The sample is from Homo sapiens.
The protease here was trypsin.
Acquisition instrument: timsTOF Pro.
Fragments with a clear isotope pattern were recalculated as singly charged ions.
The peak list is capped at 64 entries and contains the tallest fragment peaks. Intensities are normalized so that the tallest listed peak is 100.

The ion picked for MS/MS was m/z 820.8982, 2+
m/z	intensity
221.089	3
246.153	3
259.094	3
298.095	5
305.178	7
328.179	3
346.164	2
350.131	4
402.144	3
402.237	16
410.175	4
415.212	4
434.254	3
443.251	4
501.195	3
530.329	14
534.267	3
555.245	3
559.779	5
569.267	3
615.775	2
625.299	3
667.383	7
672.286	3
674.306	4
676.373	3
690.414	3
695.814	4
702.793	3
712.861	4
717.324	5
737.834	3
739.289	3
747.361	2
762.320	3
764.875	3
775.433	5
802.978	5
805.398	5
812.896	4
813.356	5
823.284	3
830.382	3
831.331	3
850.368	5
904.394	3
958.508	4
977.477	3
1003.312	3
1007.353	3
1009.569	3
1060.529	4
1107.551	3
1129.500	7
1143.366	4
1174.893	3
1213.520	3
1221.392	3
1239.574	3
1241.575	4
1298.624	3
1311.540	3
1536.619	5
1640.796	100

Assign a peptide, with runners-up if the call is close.
FDFLC[+57.0215]QYHKPASK [very strong, 99%]

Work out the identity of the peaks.
ion	m/z
parent	1640.796
y4	402.237
y5	530.329
y3	305.178
y6	667.383
y9^2	559.779
b3	410.175
b11-17^2	695.814
y8	958.508
b9	1239.574
y12^2	747.361

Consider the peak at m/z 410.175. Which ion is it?
m/z 410.175 corresponds to b3, i.e. the first 3 residues (FDF), charge 1+.

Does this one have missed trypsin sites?
None were missed.

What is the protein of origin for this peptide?
Obg-like ATPase 1 (OLA1, Q9NTK5), residues 71 to 83.

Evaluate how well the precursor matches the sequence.
The calculated m/z is 820.8981, so the error is +0.1 ppm.